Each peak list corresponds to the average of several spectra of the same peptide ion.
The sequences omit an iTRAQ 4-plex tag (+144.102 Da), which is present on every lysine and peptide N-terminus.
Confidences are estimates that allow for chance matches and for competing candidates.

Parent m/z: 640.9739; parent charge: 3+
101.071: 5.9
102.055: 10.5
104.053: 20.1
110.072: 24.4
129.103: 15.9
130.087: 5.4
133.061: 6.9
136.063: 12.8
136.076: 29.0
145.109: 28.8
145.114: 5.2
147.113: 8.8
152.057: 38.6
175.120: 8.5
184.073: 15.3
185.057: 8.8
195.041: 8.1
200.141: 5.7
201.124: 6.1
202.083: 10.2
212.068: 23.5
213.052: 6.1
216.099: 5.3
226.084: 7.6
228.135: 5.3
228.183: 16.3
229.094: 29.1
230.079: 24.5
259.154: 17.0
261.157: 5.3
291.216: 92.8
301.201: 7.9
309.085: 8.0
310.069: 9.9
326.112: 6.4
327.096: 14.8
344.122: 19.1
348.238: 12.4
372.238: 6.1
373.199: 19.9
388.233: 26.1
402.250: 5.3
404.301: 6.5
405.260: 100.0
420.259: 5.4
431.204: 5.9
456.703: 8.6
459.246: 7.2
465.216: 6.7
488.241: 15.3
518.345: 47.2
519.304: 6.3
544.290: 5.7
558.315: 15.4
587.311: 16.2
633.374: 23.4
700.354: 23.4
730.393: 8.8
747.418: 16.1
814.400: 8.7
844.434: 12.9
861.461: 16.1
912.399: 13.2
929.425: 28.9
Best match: NNNVNNDMNNDINK
Posterior probability: 0.99
PTMs: only the fixed ones
Formula: C70[13C]6H125N25[15N]2O29S
Theoretical neutral mass: 1919.8999 Da
Backbone bonds with an ion: 11 of 13
Residues the ladder does not order: N3-N5
Ion assignments: 104.053 immonium M | 145.109 intact tag | 200.141 internal IN-CO | 202.083 internal ND-CO | 228.135 internal IN | 229.094 internal NN | 230.079 internal ND | 259.154 b1 | 291.216 y1 | 344.122 internal NND | 373.199 b2 | 388.233 y2-NH3 | 405.260 y2 | 459.246 a3 | 488.241 y7-NH3 2+ | 518.345 y3 | 633.374 y4 | 700.354 b5 | 730.393 y5-NH3 | 747.418 y5 | 814.400 b6 | 844.434 y6-NH3 | 861.461 y6 | 912.399 b7-NH3 | 929.425 b7

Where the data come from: The sample derives from Plasmodium falciparum. Peptide fragmentation: HCD.